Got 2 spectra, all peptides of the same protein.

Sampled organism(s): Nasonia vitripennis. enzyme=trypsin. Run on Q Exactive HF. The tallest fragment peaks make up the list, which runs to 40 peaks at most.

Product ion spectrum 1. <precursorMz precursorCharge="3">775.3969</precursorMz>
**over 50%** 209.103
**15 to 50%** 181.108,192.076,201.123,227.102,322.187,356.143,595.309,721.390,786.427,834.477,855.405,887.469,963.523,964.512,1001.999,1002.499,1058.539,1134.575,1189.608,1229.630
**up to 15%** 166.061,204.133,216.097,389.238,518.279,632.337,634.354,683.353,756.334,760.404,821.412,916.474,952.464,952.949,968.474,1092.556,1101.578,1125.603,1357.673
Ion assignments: b2 209.103, b3 322.187, y8 1002.499, y17^2 1058.539, y16^2 1001.999, a2 181.108, y10 1229.630, y7 887.469, y13^2 821.412, y15^2 952.464, b6 683.353, y9 1101.578, y11 1357.673, y4 518.279, b16^2 968.474, y3 389.238
Possible identities:
#1 AHIVFDFHQQVDQLQELEK (almost certain)
Apparently also in the isolation window: VSTSQGDKIFAPEEISAM(+15.99)VLGK, 3+, precursor 775.07. Ions: y2 204.133, y6 634.354, y7 721.390, y8 834.477, b9 916.474, y10 1092.556, b11 1134.575, y11 1189.608

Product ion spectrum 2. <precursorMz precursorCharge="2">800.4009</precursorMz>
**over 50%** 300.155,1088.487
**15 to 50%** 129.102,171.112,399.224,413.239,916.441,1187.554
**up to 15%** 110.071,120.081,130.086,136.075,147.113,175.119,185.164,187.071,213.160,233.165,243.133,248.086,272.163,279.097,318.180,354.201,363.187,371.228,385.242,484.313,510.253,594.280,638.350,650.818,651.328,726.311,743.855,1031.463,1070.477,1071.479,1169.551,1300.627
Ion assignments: y9 1088.487, b3 300.155, y10 1187.554, b4 413.239, y1-H2O 129.102, int(GELV) 399.224, b2 171.112, y7 916.441, a4 385.242, Imm-Y 136.075, y1 147.113, y13^2 743.855, y5 638.350, Imm-F 120.081, y8 1031.463, int(DY) 279.097, int(LV-CO) 185.164, a3 272.163, y10^2 594.280, int(EL) 243.133, y3 363.187, y11 1300.627, y11^2 650.818, y4 510.253, int(GE) 187.071, y10-H2O 1169.551, y1-NH3 130.086, int(LV) 213.160, y9-H2O 1070.477
Possible identities:
#1 IGELVGDYDKFSEK (almost certain)

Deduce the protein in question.
Adenylosuccinate synthetase (100116750, A0A7M7G2D9).

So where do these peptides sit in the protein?
AHIVFDFHQQVDQLQELEK (137-155), IGELVGDYDKFSEK (182-195).

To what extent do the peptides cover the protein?
Sequence coverage is 7% (33 of 455 residues).